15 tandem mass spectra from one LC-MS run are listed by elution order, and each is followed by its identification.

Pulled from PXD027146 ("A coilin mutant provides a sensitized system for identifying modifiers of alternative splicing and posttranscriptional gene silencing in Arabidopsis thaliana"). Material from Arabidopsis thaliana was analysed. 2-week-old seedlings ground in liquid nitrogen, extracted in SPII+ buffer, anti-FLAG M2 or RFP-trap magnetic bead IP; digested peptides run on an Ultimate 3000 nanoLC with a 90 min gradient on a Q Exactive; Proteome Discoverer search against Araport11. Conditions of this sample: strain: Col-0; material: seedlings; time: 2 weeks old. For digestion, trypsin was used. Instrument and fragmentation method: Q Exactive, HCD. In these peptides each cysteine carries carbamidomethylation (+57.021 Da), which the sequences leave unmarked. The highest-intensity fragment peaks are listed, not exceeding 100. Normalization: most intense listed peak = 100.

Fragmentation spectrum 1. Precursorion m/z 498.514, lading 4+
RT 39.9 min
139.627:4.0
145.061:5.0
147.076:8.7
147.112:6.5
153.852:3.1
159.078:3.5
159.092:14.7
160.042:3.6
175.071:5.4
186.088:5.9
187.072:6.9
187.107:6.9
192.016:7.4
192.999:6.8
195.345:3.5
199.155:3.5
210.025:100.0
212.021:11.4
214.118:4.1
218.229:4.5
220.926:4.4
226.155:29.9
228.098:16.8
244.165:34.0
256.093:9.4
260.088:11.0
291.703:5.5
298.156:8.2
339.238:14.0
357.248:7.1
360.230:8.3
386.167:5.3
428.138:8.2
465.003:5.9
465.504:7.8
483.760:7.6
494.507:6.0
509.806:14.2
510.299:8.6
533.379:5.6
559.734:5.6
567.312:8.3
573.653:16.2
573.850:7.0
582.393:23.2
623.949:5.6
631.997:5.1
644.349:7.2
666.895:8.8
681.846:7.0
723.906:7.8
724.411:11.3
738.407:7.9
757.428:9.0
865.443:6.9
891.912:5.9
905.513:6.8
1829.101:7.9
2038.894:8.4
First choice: [+42.0106]-GSSGDVNWKLADHPKLPK - firm, 99%
Intensity explained: 42%
Labelled peaks:
- 244.165: y2
- 226.155: y2-H2O
- 582.393: y5
- 159.092: W immonium
- 509.806: y9^2
- 339.238: y3-H2O
- 724.411: y12^2+i
- 260.088: int. SGD
- 256.093: b3-H2O
- 666.895: y11^2
- 360.230: y6^2
- 428.138: b5-H2O
- 723.906: y12^2
- 357.248: y3
- 573.850: y10^2
- 187.072: b2
- 865.443: b16-H2O^2
- 905.513: y8
- 147.112: y1
- 291.703: y5^2
- 386.167: int. GDVN
- 159.078: a2

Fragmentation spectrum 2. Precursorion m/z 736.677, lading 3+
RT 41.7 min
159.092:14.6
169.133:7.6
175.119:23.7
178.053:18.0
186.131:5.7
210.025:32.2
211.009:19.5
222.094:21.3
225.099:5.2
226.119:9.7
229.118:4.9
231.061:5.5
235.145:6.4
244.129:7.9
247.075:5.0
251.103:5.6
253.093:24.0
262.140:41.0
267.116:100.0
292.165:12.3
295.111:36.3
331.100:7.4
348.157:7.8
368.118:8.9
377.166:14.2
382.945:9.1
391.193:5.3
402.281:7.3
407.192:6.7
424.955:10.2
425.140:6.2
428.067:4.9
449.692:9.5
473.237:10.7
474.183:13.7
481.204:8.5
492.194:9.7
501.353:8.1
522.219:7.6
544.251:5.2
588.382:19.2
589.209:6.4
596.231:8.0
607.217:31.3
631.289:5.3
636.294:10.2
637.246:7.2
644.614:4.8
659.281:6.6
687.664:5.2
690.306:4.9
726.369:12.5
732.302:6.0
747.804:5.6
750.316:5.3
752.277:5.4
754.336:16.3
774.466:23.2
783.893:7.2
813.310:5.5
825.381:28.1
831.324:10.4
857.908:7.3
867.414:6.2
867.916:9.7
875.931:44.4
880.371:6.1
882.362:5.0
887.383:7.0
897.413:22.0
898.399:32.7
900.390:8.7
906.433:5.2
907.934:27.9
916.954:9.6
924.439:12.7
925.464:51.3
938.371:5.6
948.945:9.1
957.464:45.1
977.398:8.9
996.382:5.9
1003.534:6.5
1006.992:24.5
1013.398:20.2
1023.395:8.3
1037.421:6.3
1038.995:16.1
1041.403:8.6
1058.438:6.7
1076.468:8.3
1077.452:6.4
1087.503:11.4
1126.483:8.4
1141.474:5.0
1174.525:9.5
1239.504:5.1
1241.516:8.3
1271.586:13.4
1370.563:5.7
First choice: MYVTM[+15.9949]DRYENDWSVVKR - firm, 99%
Intensity explained: 39%
Labelled peaks:
- 267.116: a2
- 925.464: y15-CH4SO^2
- 957.464: y15^2
- 875.931: y14-CH4SO^2
- 295.111: b2
- 907.934: y14^2
- 1006.992: y16-CH4SO^2
- 175.119: y1
- 774.466: y6
- 588.382: y5
- 1038.995: y16^2
- 159.092: W immonium
- 726.369: y11^2
- 948.945: y15-NH3^2
- 1076.468: b8
- 501.353: y4
- 348.157: int. VTM[+15.9949]
- 402.281: y3
- 783.893: y12^2
- 1058.438: b8-H2O
- 1003.534: y8
- 1370.563: b11-CH4SO
Another precursor seems to contribute: TTPSYVAFTDSER (2+, m/z 737.35): y3 391.193, y6 754.336, y7 825.381, y8 924.439, y9 1087.503, y11 1271.586

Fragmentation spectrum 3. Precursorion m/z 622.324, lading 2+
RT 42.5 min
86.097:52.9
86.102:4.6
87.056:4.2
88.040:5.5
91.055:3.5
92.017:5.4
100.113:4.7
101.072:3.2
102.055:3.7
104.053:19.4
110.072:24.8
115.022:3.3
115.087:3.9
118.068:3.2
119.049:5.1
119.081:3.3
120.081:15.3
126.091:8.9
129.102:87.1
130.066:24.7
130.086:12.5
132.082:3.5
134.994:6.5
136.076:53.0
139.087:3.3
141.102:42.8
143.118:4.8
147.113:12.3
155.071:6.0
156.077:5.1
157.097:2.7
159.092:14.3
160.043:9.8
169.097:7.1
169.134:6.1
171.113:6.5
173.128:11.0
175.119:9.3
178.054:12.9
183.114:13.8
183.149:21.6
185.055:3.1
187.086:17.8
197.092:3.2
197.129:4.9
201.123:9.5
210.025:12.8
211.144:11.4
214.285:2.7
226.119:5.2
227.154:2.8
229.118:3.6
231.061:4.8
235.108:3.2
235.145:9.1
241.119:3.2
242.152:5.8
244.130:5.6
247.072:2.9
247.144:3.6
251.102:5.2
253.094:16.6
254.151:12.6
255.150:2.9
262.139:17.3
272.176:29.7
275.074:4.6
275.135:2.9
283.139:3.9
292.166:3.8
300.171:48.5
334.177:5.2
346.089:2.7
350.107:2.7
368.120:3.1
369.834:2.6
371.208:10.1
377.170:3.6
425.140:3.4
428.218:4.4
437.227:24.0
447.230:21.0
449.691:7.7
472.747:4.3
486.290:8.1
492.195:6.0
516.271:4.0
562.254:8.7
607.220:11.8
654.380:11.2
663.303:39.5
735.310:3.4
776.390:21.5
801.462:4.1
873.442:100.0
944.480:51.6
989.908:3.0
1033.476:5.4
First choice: LWAPITDSNAR - firm, 99%
Intensity explained: 38%
Labelled peaks:
- 873.442: y8
- 86.097: L/I immonium
- 944.480: y9
- 300.171: b2
- 663.303: y6
- 272.176: a2
- 437.227: y8^2
- 776.390: y7
- 447.230: y4
- 159.092: W immonium
- 371.208: b3
- 175.119: y1
- 562.254: y5
- 88.040: D immonium
- 428.218: y8-H2O^2
- 472.747: y9^2
- 87.056: N immonium

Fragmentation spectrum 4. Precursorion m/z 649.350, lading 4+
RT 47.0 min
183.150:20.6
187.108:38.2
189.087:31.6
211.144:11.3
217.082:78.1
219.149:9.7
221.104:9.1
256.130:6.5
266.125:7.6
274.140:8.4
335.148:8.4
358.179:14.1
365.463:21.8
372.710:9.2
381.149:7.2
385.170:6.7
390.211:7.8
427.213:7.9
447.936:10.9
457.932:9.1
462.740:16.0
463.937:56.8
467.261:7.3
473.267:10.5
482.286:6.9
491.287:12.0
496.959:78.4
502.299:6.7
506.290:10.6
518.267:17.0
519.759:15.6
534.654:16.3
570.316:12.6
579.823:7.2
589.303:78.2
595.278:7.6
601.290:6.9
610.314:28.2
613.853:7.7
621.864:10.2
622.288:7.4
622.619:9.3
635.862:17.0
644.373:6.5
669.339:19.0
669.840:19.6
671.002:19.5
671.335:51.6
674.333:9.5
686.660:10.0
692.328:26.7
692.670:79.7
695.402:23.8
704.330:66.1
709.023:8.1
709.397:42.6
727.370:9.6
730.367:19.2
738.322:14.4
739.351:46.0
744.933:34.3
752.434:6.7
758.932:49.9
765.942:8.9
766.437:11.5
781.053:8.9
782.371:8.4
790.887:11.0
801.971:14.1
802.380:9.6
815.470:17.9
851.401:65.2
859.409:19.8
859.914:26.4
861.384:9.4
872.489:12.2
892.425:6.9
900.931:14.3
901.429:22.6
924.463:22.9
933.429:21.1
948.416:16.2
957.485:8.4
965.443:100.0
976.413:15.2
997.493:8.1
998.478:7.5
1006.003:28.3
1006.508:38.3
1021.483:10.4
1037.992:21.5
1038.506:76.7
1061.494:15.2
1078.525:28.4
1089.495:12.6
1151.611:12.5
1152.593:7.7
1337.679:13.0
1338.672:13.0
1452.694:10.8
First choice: RSSSGLRPSKTLFVINFDAQNTR - good, 90%
Intensity explained: 28%
Labelled peaks:
- 965.443: y8
- 589.303: y5
- 704.330: y6
- 851.401: y7
- 758.932: b14^2
- 709.397: b13^2
- 1078.525: y9
- 815.470: b15^2
- 518.267: y4
- 635.862: b12^2
- 948.416: y8-NH3
- 1061.494: y9-NH3
- 570.316: b11-H2O^2
- 872.489: b16^2
- 506.290: b14^3
- 473.267: b13^3
- 372.710: b7^2
- 390.211: y3
Another precursor seems to contribute: SVSELPIM[+15.9949]HQDWLNGKEFKCR (4+, m/z 648.32): b2 187.108, b3 274.140, y2 335.148, y4 610.314, y5 739.351, y8 1038.506, y10 1337.679, y11 1452.694

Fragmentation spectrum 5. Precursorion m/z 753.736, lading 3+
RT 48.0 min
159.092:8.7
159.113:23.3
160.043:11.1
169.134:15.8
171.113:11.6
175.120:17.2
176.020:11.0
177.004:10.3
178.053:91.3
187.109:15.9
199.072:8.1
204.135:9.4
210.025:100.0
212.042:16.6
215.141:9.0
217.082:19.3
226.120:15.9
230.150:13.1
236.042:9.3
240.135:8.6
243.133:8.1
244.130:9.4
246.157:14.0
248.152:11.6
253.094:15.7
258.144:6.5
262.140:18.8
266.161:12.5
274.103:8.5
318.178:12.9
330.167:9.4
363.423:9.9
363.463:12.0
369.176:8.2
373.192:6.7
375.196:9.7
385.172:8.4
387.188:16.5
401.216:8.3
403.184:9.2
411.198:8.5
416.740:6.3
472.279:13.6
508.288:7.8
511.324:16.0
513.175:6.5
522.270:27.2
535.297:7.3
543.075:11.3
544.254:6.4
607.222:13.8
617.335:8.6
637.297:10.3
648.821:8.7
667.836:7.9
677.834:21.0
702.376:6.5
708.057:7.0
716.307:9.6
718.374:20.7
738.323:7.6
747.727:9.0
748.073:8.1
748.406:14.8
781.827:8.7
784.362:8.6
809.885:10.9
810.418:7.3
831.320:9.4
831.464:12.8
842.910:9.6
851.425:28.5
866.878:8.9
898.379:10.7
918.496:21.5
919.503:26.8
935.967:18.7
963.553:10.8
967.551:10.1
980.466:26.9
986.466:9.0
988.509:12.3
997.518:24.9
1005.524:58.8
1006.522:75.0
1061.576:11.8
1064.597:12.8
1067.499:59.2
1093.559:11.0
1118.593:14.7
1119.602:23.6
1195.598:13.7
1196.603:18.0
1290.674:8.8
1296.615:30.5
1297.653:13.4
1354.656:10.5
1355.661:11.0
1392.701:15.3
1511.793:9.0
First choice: HKELLQTLTKSETLDEAFR - firm, 99%
Intensity explained: 24%
Labelled peaks:
- 1067.499: y9
- 851.425: y7
- 522.270: y4
- 980.466: y8
- 997.518: y17^2
- 1196.603: y10+i
- 175.120: y1
- 1392.701: y12-NH3
- 748.406: precursor-NH3^3+i
- 1195.598: y10
- 1064.597: b9
- 266.161: b2
- 988.509: y17-H2O^2
- 1061.576: y18^2
- 248.152: b2-H2O
- 963.553: b8
- 637.297: y5
- 330.167: int. TLD
- 747.727: precursor-H2O^3
- 648.821: y11^2
- 748.073: precursor-NH3^3
- 508.288: b4
- 416.740: b7-H2O^2

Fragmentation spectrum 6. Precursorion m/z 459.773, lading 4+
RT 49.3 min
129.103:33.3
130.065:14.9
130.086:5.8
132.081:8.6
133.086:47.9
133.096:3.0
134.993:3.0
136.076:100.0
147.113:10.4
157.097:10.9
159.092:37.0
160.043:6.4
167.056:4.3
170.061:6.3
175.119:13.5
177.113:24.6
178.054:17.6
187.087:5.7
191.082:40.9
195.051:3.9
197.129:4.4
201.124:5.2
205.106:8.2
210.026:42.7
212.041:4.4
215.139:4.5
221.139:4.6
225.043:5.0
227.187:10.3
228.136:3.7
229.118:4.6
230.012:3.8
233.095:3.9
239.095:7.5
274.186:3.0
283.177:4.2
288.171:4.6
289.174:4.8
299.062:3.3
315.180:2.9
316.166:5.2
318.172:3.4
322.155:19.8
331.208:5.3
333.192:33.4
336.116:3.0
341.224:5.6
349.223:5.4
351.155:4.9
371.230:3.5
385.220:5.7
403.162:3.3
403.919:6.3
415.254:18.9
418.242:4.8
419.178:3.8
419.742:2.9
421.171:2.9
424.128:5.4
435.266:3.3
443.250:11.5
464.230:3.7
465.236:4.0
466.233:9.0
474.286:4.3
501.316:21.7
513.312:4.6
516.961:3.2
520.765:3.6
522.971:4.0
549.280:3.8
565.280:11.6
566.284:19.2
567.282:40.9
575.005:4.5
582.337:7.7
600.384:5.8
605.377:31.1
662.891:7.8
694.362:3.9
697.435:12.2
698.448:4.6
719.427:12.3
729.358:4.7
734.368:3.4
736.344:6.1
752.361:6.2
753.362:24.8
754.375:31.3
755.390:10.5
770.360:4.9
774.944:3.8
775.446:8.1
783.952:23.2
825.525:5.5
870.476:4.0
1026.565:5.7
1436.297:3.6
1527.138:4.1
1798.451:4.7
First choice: LGVELDLRDKPVGLGVR - firm, 99%
Intensity explained: 16%
Species: Arabidopsis thaliana
Labelled peaks:
- 605.377: y11^2
- 783.952: y14^2
- 501.316: y5
- 175.119: y1
- 719.427: y13^2
- 697.435: y7
- 775.446: y14-NH3^2
- 662.891: y12^2
- 403.919: y11^3
- 600.384: y6
- 825.525: y8
- 349.223: y7^2
- 331.208: y3
- 575.005: y16^3
- 522.971: y14^3
- 774.944: y14-H2O^2
- 274.186: y2

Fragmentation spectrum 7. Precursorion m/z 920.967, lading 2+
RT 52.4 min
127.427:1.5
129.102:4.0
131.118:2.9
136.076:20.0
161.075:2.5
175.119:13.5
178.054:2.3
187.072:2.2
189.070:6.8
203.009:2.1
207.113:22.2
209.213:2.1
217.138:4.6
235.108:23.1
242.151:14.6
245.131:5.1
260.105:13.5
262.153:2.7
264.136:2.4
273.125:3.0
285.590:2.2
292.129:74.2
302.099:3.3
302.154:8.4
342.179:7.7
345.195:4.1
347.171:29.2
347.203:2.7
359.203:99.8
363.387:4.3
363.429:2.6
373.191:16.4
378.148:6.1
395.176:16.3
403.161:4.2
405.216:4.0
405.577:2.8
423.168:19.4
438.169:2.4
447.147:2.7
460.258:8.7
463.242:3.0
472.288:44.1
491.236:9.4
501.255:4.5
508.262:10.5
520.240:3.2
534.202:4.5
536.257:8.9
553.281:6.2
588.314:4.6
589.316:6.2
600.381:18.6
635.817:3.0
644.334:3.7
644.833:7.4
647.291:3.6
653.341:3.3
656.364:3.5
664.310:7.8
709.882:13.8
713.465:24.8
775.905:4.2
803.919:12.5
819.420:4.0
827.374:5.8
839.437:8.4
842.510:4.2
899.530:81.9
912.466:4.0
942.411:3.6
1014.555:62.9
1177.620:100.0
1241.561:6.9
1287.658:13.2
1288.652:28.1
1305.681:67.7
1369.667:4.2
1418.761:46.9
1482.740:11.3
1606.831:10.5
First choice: YAGMLQYDGELKLPSR - firm, 99%
Intensity explained: 88%
Labelled peaks:
- 1177.620: y10
- 359.203: y3
- 899.530: y8
- 292.129: b3
- 1305.681: y11
- 1014.555: y9
- 1418.761: y12
- 472.288: y4
- 1288.652: y11-NH3
- 713.465: y6
- 235.108: b2
- 207.113: a2
- 136.076: Y immonium
- 423.168: b4
- 600.381: y5
- 373.191: int. MLQ
- 395.176: a4
- 242.151: int. LQ
- 709.882: y12^2
- 175.119: y1
- 260.105: int. AGM
- 1287.658: y11-H2O
- 803.919: y14^2
- 1482.740: b13
- 508.262: a5
- 1606.831: y14
- 536.257: b5
- 839.437: y15^2
- 302.154: int. GML
- 664.310: b6
- 342.179: y3-NH3
- 644.833: y11-NH3^2
- 1241.561: b11
- 189.070: int. GM
- 589.316: y10^2
- 827.374: b7
- 245.131: int. ML
- 217.138: int. ML-CO
- 842.510: y7
- 912.466: precursor-NH3^2
- 405.216: int. LQY
- 644.334: y11-H2O^2
- 942.411: b8
- 647.291: b6-NH3
- 653.341: y11^2
- 302.099: int. DGE
- 520.240: int. LQYD
- 262.153: y2
- 161.075: int. GM-CO
- 264.136: a3
- 187.072: int. GE

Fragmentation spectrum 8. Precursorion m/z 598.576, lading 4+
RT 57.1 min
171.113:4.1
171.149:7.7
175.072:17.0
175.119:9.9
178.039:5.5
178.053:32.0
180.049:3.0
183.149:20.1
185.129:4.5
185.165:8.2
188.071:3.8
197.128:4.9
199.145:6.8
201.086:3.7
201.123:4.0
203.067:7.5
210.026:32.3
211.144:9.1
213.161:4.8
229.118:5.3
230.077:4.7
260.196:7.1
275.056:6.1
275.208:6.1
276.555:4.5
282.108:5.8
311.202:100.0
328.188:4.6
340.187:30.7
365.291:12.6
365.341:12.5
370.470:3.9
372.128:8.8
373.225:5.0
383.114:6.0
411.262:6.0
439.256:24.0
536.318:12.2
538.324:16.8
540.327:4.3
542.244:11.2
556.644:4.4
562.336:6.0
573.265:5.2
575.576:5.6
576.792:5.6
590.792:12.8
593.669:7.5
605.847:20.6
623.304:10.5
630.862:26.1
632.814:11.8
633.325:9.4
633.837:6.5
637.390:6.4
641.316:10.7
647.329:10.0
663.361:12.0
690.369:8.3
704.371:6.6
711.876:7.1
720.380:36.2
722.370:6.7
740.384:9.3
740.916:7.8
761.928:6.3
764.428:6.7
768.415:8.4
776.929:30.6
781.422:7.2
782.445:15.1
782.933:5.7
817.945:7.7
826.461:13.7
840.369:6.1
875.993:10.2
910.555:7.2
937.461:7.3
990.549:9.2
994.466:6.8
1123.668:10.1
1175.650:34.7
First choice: DSPLEVVVLNDSGGVKNASHLLK - firm, 99%
Intensity explained: 39%
Labelled peaks:
- 720.380: y14^2
- 340.187: int. PLE
- 776.929: y15^2
- 439.256: int. PLEV
- 605.847: y12^2
- 175.072: a2
- 538.324: int. PLEVV
- 782.445: y7
- 826.461: y16^2
- 663.361: y13^2
- 542.244: b5
- 641.316: b6
- 623.304: b6-H2O
- 875.993: y17^2
- 1123.668: y11
- 740.384: b7
- 768.415: y15-NH3^2
- 817.945: y16-NH3^2
- 203.067: b2
- 910.555: y8
- 260.196: y2
- 711.876: y14-NH3^2
- 764.428: y7-H2O
- 722.370: b7-H2O
- 637.390: int. PLEVVV
- 562.336: y11^2
- 282.108: b3-H2O
- 328.188: int. EVV

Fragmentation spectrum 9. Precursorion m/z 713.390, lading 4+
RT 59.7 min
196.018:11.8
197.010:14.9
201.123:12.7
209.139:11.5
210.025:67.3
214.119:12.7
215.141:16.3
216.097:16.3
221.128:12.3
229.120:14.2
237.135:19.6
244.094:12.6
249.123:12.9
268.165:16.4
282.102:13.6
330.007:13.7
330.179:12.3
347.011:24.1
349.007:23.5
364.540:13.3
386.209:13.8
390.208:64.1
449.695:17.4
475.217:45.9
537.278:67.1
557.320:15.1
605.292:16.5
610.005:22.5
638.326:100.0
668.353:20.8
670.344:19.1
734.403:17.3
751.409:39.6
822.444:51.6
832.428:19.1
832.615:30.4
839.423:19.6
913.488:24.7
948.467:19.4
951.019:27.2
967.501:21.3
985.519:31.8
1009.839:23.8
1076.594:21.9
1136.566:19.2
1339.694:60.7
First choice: LGNEATISQKLEVKPGSLYALTFGASR - good, 90%
Intensity explained: 50%
Species: Arabidopsis thaliana
Labelled peaks:
- 638.326: y6
- 537.278: y5
- 390.208: y4
- 1339.694: y13
- 822.444: y8
- 751.409: y7
- 985.519: y9
- 1076.594: y20^2
- 967.501: y9-H2O
- 670.344: y13^2
- 734.403: y14^2
- 216.097: int. SQ
- 215.141: int. TI
- 229.120: int. EV
- 249.123: int. TF
- 201.123: int. IS
- 244.094: int. NE
- 221.128: int. TF-CO

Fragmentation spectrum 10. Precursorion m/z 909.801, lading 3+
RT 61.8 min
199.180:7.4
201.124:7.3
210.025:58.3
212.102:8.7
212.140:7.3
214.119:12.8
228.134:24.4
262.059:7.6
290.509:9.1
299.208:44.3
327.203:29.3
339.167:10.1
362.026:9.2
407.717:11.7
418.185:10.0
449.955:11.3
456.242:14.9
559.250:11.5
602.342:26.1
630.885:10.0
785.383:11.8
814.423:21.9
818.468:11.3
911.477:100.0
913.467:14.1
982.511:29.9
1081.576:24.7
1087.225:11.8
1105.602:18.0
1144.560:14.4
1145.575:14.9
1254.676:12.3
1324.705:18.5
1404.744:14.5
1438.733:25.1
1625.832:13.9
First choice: IGGVIGYDNTLWNGSVVAPPDAPMRK - good, 90%
Intensity explained: 54%
Species: Arabidopsis thaliana
Labelled peaks:
- 911.477: y8
- 299.208: a4
- 982.511: y9
- 327.203: b4
- 602.342: y5
- 1081.576: y10
- 228.134: b3
- 814.423: y7
- 1324.705: y13
- 456.242: y8^2
- 1144.560: y21^2
- 214.119: int. GGV
- 407.717: y7^2

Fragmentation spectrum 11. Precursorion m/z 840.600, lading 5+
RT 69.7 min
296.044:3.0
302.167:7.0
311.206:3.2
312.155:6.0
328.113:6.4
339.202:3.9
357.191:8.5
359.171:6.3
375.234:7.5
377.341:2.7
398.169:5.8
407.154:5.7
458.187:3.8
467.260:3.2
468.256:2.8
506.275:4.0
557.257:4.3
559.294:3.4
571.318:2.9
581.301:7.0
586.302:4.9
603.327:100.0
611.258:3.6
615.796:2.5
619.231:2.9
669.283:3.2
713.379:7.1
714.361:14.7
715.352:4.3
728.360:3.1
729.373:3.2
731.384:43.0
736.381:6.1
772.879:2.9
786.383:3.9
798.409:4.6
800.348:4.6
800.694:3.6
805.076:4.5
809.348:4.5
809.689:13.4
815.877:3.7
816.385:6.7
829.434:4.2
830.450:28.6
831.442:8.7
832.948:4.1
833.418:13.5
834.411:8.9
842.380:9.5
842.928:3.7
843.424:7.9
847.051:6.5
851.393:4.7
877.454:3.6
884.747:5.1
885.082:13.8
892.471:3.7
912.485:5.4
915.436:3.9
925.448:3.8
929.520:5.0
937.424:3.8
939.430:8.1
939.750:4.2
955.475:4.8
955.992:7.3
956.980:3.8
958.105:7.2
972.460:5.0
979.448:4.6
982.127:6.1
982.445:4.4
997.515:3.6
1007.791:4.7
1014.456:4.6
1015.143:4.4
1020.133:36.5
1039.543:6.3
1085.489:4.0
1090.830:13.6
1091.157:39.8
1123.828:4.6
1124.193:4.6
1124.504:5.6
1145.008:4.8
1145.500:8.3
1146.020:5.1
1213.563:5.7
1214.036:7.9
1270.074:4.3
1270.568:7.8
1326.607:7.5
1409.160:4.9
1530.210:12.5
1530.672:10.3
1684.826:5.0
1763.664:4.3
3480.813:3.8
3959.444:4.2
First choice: SYFFFDGRHNTEKAQEEMAHLLYGADPDVVQPMTVR - good, 90%
Intensity explained: 57%
Labelled peaks:
- 603.327: y5
- 731.384: y6
- 1091.157: b28^3+i
- 1020.133: b26^3
- 830.450: y7
- 714.361: y6-NH3
- 885.082: b22^3+i
- 1090.830: b28^3
- 842.380: b14-NH3^2
- 357.191: y6-H2O^2
- 1145.500: b19^2+i
- 1270.568: b21^2+i
- 375.234: y3
- 1326.607: b22^2
- 955.992: y17^2
- 958.105: b24^3
- 713.379: y6-H2O
- 302.167: y5^2
- 847.051: b21^3
- 328.113: int. DPD
- 312.155: int. PDV
- 398.169: b3
- 407.154: int. YGAD
- 912.485: y8-NH3
- 884.747: b22^3
- 929.520: y8
- 586.302: y5-NH3
- 1145.008: b19^2
- 979.448: b16^2
- 809.348: b20^3
- 1270.074: b21^2
- 506.275: y4
- 458.187: int. AQEE

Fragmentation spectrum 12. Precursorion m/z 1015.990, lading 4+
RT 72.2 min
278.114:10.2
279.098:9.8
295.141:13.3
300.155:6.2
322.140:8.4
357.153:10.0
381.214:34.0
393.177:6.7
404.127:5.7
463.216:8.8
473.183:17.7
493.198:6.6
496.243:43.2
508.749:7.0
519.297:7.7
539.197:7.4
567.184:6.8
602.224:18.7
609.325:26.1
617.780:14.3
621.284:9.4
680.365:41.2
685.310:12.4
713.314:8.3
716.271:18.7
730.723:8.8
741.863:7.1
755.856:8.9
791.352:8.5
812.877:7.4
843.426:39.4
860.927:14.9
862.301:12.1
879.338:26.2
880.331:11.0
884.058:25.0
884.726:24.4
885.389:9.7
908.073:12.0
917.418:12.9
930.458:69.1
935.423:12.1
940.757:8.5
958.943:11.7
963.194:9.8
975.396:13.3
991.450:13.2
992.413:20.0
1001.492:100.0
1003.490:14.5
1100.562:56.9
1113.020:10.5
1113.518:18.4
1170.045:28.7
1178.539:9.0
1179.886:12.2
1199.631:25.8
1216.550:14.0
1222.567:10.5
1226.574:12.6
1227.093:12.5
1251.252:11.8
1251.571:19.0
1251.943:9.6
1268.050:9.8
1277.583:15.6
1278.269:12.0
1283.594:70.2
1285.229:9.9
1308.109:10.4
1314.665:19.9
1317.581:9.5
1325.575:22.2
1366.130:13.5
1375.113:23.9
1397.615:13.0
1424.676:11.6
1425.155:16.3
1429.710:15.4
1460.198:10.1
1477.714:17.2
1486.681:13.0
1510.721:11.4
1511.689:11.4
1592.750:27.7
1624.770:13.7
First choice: VIPSQCENYIKNYINGGQFDKDYDVVASYAIDYAK - firm, 99%
Intensity explained: 54%
Labelled peaks:
- 1001.492: y9
- 1283.594: y33^3
- 930.458: y8
- 1100.562: y10
- 496.243: y4
- 680.365: y6
- 843.426: y7
- 381.214: y3
- 1170.045: y21^2
- 1592.750: y14
- 609.325: y5
- 1199.631: y11
- 1314.665: y12
- 716.271: int. PSQCEN
- 602.224: int. PSQCE
- 1113.518: y20^2+i
- 473.183: int. PSQC
- 1477.714: y13
- 860.927: y15^2
- 1226.574: y22^2
- 1251.252: y32^3
- 1113.020: y20^2
- 1308.109: y23^2
- 278.114: int. NY
- 357.153: int. NGGQ
- 279.098: int. DY
- 463.216: int. YAID
- 322.140: int. ASY
- 519.297: int. NYIK
- 567.184: int. CENY
- 393.177: int. ASYA
- 300.155: int. AID

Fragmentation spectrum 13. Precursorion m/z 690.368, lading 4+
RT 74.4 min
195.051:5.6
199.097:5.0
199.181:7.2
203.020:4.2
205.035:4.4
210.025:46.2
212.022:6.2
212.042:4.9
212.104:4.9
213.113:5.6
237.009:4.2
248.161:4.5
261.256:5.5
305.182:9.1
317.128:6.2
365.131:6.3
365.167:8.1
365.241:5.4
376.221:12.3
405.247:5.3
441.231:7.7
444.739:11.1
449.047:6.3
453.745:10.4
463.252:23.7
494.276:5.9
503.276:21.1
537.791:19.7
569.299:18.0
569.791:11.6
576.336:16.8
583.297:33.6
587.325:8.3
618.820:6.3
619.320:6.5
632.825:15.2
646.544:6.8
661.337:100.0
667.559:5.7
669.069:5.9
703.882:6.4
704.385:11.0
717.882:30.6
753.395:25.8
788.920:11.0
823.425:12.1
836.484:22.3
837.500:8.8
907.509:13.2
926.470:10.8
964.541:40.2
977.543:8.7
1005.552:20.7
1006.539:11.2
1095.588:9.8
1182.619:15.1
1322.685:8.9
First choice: HIRPDVSTVCVGLAASMGAFLLSAGTK - good, 90%
Intensity explained: 65%
Labelled peaks:
- 661.337: b12^2
- 964.541: y10
- 583.297: b10^2
- 717.882: b13^2
- 753.395: b14^2
- 463.252: y5
- 836.484: y8
- 503.276: b9^2
- 1005.552: b9
- 576.336: y6
- 632.825: b11^2
- 1182.619: y12
- 907.509: y9
- 376.221: y4
- 823.425: b16-H2O^2
- 444.739: b8-H2O^2
- 788.920: b15^2
- 926.470: b18^2
- 453.745: b8^2
- 1095.588: y11
- 305.182: y3
- 441.231: b12^3
- 619.320: b5
- 618.820: y13-NH3^2
- 317.128: int. CVG
- 494.276: b9-H2O^2
- 248.161: y2

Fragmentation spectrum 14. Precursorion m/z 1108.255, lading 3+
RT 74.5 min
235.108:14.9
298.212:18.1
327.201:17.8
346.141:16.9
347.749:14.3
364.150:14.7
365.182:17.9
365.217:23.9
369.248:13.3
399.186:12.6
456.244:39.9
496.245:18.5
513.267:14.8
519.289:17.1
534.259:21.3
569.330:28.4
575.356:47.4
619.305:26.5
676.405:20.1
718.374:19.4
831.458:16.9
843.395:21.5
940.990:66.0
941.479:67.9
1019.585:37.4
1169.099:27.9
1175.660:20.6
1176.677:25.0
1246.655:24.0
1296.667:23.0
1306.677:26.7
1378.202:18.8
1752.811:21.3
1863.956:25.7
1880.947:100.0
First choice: ALIAAEYVGVQIDVPSDFQMGVTNKTPAFLK - good, 90%
Intensity explained: 55%
Species: Arabidopsis thaliana
Labelled peaks:
- 1880.947: y17
- 940.990: y17^2
- 575.356: y5
- 456.244: int. VQID
- 1019.585: y9
- 569.330: b6
- 1863.956: y17-NH3
- 1246.655: y23^2
- 1175.660: y11
- 676.405: y6
- 298.212: b3
- 327.201: int. KTP
- 346.141: int. AEY-H2O
- 831.458: b8
- 364.150: int. AEY
- 369.248: b4
- 399.186: int. DVPS

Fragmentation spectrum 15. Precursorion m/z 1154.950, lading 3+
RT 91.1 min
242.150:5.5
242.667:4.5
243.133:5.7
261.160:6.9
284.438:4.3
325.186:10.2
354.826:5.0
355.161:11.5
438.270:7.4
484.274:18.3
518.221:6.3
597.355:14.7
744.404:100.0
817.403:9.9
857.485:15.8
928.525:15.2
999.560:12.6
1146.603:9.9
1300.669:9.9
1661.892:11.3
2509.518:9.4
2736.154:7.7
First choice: QLLEIPQEYSVLFLQGGATTQFAALPLNLCK - good, 90%
Intensity explained: 79%
Labelled peaks:
- 744.404: y6
- 484.274: b4
- 857.485: y7
- 928.525: y8
- 597.355: b5
- 999.560: y9
- 355.161: int. PQE
- 325.186: int. PLN
- 1300.669: b11
- 438.270: int. LPLN
- 261.160: int. LF
- 518.221: int. PQEY
- 243.133: int. LE
- 242.150: b2